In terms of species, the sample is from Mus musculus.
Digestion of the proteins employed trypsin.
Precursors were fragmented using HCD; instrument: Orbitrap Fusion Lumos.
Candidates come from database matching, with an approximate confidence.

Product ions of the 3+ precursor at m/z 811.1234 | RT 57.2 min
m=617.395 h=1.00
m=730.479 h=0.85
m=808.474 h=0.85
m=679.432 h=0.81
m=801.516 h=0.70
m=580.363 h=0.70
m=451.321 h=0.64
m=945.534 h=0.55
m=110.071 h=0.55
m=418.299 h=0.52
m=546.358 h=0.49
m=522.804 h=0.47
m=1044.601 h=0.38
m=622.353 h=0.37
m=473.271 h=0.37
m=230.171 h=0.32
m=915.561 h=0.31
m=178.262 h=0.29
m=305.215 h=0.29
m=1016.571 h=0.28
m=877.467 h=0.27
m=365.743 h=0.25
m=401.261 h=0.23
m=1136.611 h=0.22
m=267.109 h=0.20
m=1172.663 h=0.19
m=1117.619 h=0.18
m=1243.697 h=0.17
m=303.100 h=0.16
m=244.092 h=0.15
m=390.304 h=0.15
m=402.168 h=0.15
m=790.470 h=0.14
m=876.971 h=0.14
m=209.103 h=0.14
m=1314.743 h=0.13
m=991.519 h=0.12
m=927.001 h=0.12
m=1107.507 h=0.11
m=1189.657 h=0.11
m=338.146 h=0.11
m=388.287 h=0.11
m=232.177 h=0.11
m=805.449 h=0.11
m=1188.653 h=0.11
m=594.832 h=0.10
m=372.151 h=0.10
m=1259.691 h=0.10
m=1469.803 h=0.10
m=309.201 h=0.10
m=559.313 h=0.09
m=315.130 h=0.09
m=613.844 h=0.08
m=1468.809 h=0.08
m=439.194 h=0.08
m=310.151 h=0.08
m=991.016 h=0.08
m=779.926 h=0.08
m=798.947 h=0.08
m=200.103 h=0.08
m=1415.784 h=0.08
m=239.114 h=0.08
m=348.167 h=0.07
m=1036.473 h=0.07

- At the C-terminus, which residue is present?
  Lysine, symbol K.

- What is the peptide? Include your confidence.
  (+304.21)-LQALANEQAATAHEVEK(+304.21) 0.99

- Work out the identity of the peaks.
  y1 (451.321); y2 (580.363); y3 (679.432); y4 (808.474); y5 (945.534); y5^2+ (473.271); y6 (1016.571); y7 (1117.619); y7^2+ (559.313); y8 (1188.653); y8^2+ (594.832); y9 (1259.691); b1 (418.299); b2 (546.358); b3 (617.395); b4 (730.479); b5 (801.516); b6 (915.561); b7 (1044.601); b8 (1172.663); b9 (1243.697); b10 (1314.743); b11 (1415.784); b14^2+ (876.971); b16^2+ (991.016); y4-H2O (790.470); b12-H2O (1468.809); b12-NH3 (1469.803); a1 (390.304); precursor-NH3^3+ (805.449); QA internal (200.103); AH internal (209.103); HE-CO internal (239.114); NE internal (244.092); HE internal (267.109); TAH internal (310.151); ANE internal (315.130); AHE internal (338.146); NEQ internal (372.151); TAHE internal (439.194); immonium H (110.071); tag ion (305.215); b14^2+ iso1 (877.467); b16^2+ iso1 (991.519); y8 iso1 (1189.657)